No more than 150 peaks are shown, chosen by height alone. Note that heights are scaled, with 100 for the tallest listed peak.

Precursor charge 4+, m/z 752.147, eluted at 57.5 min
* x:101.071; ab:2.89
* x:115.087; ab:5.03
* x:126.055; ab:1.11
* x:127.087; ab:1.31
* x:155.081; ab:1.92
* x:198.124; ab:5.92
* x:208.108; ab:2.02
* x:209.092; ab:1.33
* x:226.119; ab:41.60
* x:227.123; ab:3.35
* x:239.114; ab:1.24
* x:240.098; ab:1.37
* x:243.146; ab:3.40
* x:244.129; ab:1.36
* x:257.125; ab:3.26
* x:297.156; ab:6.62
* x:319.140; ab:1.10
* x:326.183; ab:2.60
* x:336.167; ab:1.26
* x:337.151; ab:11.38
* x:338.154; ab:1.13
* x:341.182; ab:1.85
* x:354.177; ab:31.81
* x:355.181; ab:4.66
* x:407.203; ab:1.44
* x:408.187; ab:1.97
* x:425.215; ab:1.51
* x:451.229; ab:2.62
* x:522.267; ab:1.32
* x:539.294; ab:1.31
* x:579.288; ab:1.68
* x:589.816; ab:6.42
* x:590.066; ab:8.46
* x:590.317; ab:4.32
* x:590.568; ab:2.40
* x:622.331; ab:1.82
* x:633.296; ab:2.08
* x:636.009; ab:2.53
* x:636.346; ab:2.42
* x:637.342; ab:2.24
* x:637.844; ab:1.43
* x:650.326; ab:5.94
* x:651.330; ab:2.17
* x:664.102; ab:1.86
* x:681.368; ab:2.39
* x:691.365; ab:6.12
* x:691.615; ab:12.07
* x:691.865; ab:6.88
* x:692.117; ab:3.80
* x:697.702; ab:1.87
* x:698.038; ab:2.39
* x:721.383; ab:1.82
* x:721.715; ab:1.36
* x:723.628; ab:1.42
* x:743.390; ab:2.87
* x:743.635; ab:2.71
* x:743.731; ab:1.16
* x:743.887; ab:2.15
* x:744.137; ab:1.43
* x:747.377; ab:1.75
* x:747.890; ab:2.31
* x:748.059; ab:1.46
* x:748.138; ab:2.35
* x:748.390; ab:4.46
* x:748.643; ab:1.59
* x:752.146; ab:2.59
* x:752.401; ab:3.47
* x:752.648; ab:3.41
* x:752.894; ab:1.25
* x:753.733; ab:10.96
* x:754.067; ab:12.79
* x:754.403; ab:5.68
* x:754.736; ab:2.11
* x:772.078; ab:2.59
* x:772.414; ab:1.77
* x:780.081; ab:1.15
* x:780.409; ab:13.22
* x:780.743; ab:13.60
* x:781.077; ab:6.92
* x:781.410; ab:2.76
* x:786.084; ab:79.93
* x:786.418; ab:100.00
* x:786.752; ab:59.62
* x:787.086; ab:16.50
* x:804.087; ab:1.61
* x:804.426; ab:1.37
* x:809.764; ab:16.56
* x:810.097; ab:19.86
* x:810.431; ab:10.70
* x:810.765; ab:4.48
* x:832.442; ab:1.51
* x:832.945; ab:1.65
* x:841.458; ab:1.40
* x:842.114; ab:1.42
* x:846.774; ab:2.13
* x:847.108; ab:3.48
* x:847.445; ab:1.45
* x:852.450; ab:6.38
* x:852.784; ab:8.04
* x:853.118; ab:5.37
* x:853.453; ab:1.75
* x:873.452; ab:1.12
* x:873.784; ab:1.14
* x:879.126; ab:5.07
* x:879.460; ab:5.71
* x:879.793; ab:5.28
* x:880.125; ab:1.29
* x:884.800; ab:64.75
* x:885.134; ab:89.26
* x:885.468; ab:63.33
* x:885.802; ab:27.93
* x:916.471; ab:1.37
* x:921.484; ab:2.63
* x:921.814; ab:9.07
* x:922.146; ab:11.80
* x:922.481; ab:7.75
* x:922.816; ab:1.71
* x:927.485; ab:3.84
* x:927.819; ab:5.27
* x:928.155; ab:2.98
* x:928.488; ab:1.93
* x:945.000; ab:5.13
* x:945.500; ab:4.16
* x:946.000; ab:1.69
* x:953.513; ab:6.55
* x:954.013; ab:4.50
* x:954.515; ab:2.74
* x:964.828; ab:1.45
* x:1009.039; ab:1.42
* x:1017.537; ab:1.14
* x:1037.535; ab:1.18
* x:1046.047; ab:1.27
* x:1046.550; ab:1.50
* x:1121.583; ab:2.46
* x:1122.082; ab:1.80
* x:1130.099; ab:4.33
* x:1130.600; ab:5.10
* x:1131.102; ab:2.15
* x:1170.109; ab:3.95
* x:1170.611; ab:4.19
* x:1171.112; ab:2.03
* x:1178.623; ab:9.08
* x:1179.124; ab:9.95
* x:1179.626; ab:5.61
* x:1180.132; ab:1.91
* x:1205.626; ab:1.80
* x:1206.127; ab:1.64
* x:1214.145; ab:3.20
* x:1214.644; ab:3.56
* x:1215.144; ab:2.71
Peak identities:
| m/z | ion |
|---|---|
| 244.129 | y2 |
| 341.182 | y3 |
| 681.368 | y6 |
| 953.513 | y18++ |
| 636.009 | y18+++ |
| 1017.537 | y19++ |
| 1046.047 | y20++ |
| 697.702 | y20+++ |
| 721.383 | y21+++ |
| 1130.099 | y22++ |
| 1178.623 | y23++ |
| 786.084 | y23+++ |
| 1214.145 | y24++ |
| 809.764 | y24+++ |
| 852.450 | y25+++ |
| 884.800 | y26+++ |
| 927.485 | y27+++ |
| 226.119 | b2 |
| 354.177 | b3 |
| 451.229 | b4 |
| 579.288 | b5 |
| 650.326 | b6 |
| 747.377 | b7 |
| 921.484 | b27+++ |
| 832.442 | y16-NH3++ |
| 945.000 | y18-NH3++ |
| 1037.535 | y20-NH3++ |
| 1121.583 | y22-NH3++ |
| 1170.109 | y23-NH3++ |
| 1205.626 | y24-NH3++ |
| 208.108 | b2-H2O |
| 209.092 | b2-NH3 |
| 336.167 | b3-H2O |
| 337.151 | b3-NH3 |
| 633.296 | b6-NH3 |
| 198.124 | a2 |
| 326.183 | a3 |
| 622.331 | a6 |
| 747.890 | precursor-NH3++++ |
| 752.146 | precursor++++ |
| 127.087 | internal GP-CO |
| 155.081 | internal GP |
| 257.125 | internal QQ |
| 297.156 | internal PQA |
| 425.215 | internal QPQA |
| 101.071 | immonium Q |
| 227.123 | b2 isotope |
| 338.154 | b3-NH3 isotope |
| 355.181 | b3 isotope |
| 636.346 | y18+++ isotope |
| 651.330 | b6 isotope |
| 698.038 | y20+++ isotope |
| 721.715 | y21+++ isotope |
| 748.138 | precursor-NH3++++ isotope |
| 748.390 | precursor-NH3++++ 2nd isotope |
| 748.643 | precursor-NH3++++ 3rd isotope |
| 752.401 | precursor++++ isotope |
| 752.648 | precursor++++ 2nd isotope |
| 752.894 | precursor++++ 3rd isotope |
| 786.418 | y23+++ isotope |
| 786.752 | y23+++ 2nd isotope |
| 787.086 | y23+++ 3rd isotope |
| 810.097 | y24+++ isotope |
| 810.431 | y24+++ 2nd isotope |
| 810.765 | y24+++ 3rd isotope |
| 832.945 | y16-NH3++ isotope |
| 852.784 | y25+++ isotope |
| 853.118 | y25+++ 2nd isotope |
| 853.453 | y25+++ 3rd isotope |
| 885.134 | y26+++ isotope |
| 885.468 | y26+++ 2nd isotope |
| 885.802 | y26+++ 3rd isotope |
| 927.819 | y27+++ isotope |
| 928.155 | y27+++ 2nd isotope |
| 928.488 | y27+++ 3rd isotope |
| 945.500 | y18-NH3++ isotope |
| 946.000 | y18-NH3++ 2nd isotope |
| 954.013 | y18++ isotope |
| 954.515 | y18++ 2nd isotope |
| 1046.550 | y20++ isotope |
| 1122.082 | y22-NH3++ isotope |
| 1130.600 | y22++ isotope |
| 1131.102 | y22++ 2nd isotope |
| 1170.611 | y23-NH3++ isotope |
| 1171.112 | y23-NH3++ 2nd isotope |
| 1179.124 | y23++ isotope |
| 1179.626 | y23++ 2nd isotope |
| 1180.132 | y23++ 3rd isotope |
| 1206.127 | y24-NH3++ isotope |
| 1214.644 | y24++ isotope |
| 1215.144 | y24++ 2nd isotope |
Potential peptides:
* PQQPQAPPAGQPQGPPRPPQGGRPSRPPQ (prob. 99%)
PTMs: none
Chemical formula: C130H205N45O38
Calculated monoisotopic mass: 3004.5492 Da
Matched intensity: 79%
Precursor neutral mass: 3004.559 Da
Residues the ladder does not order: P1-Q2, P12-R23, P24-R26, P28-Q29

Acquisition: The sample originates from Homo sapiens. Conditions of this sample: material: stimulated saliva; extract: LysC and trypsin digest; method: nano-LC C18 reversed phase, Q Exactive HF, top12 DDA HCD. Acquired with HCD fragmentation.